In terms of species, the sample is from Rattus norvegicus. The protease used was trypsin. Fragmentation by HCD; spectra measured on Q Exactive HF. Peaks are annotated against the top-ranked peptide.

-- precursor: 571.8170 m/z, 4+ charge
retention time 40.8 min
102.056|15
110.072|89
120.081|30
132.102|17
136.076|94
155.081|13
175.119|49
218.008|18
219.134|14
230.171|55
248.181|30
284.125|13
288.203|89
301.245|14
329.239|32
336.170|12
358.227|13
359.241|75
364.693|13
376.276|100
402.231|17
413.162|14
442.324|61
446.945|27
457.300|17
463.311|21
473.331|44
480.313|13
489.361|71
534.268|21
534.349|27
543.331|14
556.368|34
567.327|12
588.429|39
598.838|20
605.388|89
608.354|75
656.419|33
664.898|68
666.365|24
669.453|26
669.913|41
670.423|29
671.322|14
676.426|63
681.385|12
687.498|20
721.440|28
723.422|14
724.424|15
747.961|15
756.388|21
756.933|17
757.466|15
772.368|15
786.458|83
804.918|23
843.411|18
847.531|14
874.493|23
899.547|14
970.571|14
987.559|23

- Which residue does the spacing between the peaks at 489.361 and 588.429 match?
  Delta = 99.068; match: valine (V) (residue mass 99.068).

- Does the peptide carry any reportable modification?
  Yes, it has a TMT 6/10/11-plex tag on the N-terminus, carbamidomethylation on C12 and a TMT 6/10/11-plex tag on K16.

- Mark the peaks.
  {"y1+": 376.276, "y2+": 489.361, "y3+": 588.429, "y4+": 687.498, "y5+": 847.531, "y8++": 598.838, "y11++": 756.388, "y12++": 804.918, "b1+": 329.239, "b2+": 442.324, "b3+": 605.388, "b4+": 676.426, "a1+": 301.245, "internal-PGE": 284.125, "imm. E": 102.056, "imm. H": 110.072, "imm. Y": 136.076, "tag ion": 230.171}

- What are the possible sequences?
  1) [TMT6plex]-VLYAPGEEPDHC[Carbamidomethyl]VVIK[TMT6plex]: almost certain, 99%